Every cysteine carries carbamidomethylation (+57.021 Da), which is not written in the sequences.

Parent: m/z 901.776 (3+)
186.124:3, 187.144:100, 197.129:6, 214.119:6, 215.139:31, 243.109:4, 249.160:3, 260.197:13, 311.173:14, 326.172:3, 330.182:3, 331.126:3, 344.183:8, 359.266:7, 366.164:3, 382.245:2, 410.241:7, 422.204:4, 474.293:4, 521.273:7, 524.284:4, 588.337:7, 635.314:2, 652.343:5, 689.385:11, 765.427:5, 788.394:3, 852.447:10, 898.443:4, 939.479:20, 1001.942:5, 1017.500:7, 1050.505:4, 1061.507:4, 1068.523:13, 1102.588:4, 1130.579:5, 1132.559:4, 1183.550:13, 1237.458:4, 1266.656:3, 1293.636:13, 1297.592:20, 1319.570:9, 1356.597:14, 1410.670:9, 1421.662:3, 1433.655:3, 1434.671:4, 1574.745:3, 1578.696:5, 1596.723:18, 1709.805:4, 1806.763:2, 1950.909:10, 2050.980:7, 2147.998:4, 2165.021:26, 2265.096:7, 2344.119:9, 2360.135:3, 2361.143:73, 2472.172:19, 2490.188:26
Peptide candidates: unidentified
Observed mass: 2702.306 Da

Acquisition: The sample material stems from Saccharomyces cerevisiae. Sample details: material: affinity pull-down eluate. Protease for the digest: trypsin. Instrument of acquisition: Orbitrap Fusion Lumos. These are deconvoluted peaks, so an ion of higher charge, the precursor included, can appear at its 1+ m/z.